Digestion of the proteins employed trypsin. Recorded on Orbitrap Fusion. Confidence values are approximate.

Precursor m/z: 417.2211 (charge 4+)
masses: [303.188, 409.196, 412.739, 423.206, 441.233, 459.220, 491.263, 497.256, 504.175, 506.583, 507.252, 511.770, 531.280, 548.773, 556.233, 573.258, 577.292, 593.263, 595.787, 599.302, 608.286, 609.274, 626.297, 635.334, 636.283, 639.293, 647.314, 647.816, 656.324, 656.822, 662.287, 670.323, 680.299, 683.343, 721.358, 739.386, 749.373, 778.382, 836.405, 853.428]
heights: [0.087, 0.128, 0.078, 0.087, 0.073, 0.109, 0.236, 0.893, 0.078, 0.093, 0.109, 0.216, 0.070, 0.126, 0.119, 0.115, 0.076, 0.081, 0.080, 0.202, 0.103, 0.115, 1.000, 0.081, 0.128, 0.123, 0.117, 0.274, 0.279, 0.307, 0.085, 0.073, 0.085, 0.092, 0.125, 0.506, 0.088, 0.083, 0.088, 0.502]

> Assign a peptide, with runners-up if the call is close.
#1 IQINTDKNIEGHQR 0.99

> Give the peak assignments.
{"497.26": "y4", "626.30": "y5", "739.39": "y6", "853.43": "y7", "491.26": "y8^2+", "548.77": "y9^2+", "599.30": "y10^2+", "656.32": "y11^2+", "423.21": "y3-17", "608.29": "y5-18", "609.27": "y5-17", "836.41": "y7-17", "647.31": "y11-18^2+", "647.82": "y11-17^2+", "459.22": "int(NTDK)", "656.82": "y11^2+ isotope"}

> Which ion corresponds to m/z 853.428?
m/z 853.428 is y7: the last 7 residues (NIEGHQR), charge 1+.